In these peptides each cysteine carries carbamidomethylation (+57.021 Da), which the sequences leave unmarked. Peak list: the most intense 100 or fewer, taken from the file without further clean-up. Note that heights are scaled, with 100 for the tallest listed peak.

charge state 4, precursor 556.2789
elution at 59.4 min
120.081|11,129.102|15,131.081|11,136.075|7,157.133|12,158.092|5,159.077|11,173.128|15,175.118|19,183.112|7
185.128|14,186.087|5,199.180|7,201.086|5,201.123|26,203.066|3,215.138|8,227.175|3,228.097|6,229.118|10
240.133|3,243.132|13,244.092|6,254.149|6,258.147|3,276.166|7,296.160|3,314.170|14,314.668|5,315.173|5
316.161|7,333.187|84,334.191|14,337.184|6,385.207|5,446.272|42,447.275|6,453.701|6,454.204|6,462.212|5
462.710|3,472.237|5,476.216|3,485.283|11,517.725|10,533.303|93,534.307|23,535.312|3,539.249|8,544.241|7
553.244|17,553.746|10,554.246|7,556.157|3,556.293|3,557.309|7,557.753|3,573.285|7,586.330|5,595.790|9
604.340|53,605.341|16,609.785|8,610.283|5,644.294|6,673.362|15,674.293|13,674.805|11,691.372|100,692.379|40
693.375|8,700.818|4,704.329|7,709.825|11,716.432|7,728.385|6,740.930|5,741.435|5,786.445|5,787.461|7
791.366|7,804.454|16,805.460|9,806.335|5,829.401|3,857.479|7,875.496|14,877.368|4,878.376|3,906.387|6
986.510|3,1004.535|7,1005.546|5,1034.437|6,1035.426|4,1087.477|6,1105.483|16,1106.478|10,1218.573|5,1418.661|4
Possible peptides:
- VEKDTMSDQALEALSASLGTR	0.99
PTMs: none; Theoretical neutral mass: 2221.0896 Da; Error: -1.4 ppm; Matched intensity: 80%; From protein: Calpastatin (CAST, P20810); Observed mass: 2221.086 Da; Stretches of unproven order: V1-E2, K3-D4
Marked peaks:
175.12 → y1
276.17 → y2
333.19 → y3
446.27 → y4
533.30 → y5
604.34 → y6
691.37 → y7
804.45 → y8
875.50 → y9
1004.54 → y10
229.12 → b2
472.24 → b4
573.29 → b5
704.33 → b6
791.37 → b7
906.39 → b8
453.70 → b8^2+
1034.44 → b9
517.73 → b9^2+
1105.48 → b10
553.24 → b10^2+
1218.57 → b11
609.79 → b11^2+
709.83 → b13^2+
158.09 → y1-NH3
316.16 → y3-NH3
258.15 → y5-H2O^2+
586.33 → y6-H2O
673.36 → y7-H2O
337.18 → y7-H2O^2+
786.45 → y8-H2O
857.48 → y9-H2O
1087.48 → b10-H2O
544.24 → b10-H2O^2+
700.82 → b13-H2O^2+
201.12 → a2
131.08 → int SA-CO
157.13 → int AL-CO
159.08 → int SA
185.13 → int AL
201.09 → int EA
203.07 → int SD
215.14 → int LE-CO
243.13 → int LE
244.09 → int DQ
296.16 → int ALE-H2O
314.17 → int ALE
385.21 → int ALEA
476.22 → int KDTM
315.17 → int ALE M+1
334.19 → y3 M+1
447.28 → y4 M+1
454.20 → b8^2+ M+1
534.31 → y5 M+1
535.31 → y5 M+2
553.75 → b10^2+ M+1
554.25 → b10^2+ M+2
605.34 → y6 M+1
610.28 → b11^2+ M+1
692.38 → y7 M+1
805.46 → y8 M+1
1005.55 → y10 M+1
1106.48 → b10 M+1

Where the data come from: The sample analysed here came from Homo sapiens. Digestion enzyme: trypsin. Which fragmentation method? HCD.